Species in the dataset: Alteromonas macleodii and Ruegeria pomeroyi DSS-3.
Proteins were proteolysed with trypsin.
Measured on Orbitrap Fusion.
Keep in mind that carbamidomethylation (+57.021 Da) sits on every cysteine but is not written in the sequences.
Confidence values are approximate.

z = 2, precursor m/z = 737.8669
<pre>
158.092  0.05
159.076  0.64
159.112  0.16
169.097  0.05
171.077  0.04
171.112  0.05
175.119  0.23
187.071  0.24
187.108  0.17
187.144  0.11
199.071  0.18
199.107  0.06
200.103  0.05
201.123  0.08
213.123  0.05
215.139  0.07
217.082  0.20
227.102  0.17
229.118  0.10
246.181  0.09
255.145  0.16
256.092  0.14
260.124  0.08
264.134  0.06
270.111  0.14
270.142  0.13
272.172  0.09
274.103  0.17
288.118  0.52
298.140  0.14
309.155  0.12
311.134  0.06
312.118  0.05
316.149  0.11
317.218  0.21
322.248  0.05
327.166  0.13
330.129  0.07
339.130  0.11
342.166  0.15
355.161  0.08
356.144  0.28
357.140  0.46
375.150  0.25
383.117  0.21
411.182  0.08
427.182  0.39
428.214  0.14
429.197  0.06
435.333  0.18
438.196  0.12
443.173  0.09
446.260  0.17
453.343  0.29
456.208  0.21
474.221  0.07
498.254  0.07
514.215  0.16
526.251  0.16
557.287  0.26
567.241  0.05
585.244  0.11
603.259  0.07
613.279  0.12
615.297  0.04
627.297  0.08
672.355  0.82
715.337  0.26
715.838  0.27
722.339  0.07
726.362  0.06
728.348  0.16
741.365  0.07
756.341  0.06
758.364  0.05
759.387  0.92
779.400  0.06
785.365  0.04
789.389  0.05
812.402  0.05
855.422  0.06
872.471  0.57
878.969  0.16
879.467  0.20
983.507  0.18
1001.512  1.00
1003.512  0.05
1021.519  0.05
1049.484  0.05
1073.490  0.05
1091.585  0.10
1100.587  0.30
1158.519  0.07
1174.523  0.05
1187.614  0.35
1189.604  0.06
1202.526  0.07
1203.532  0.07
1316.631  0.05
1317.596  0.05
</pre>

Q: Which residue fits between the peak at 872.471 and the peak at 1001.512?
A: With a residue mass of 129.043, glutamate (E) matches the gap of 129.041.

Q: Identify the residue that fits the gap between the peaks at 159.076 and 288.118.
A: The observed gap, 129.042, agrees with the residue mass of glutamate (E), 129.043.

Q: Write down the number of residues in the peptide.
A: It contains 14 residues.

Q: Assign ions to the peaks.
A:
b2: 159.076
int(SV-CO): 159.112
int(SV-H2O): 169.097
int(AV): 171.112
int(GE): 187.071
int(SV): 187.108
int(ES-H2O): 199.071
int(PE-CO): 199.107
int(LS): 201.123
int(ES): 217.082
int(PE): 227.102
int(VE): 229.118
y2: 246.181
int(GES-H2O): 256.092
a3: 260.124
b3-H2O: 270.111
int(GES): 274.103
b3: 288.118
int(ESV-H2O): 298.140
int(EEA-H2O): 312.118
int(ESV): 316.149
y3: 317.218
int(EEA): 330.129
int(PEE): 356.144
b4-H2O: 357.140
b4: 375.150
int(PEEA): 427.182
int(EEAV): 429.197
int(SPEE): 443.173
y4: 446.260
b5-H2O: 456.208
b5: 474.221
int(PEEAV): 526.251
y5-H2O: 557.287
b6: 603.259
y6: 672.355
y7: 759.387
b8-H2O: 785.365
y8: 872.471
y9-H2O: 983.507
y9: 1001.512
y10: 1100.587
b11: 1158.519
y11: 1187.614

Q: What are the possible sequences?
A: TGESVELSPEEAVK
Assignment confidence: 0.99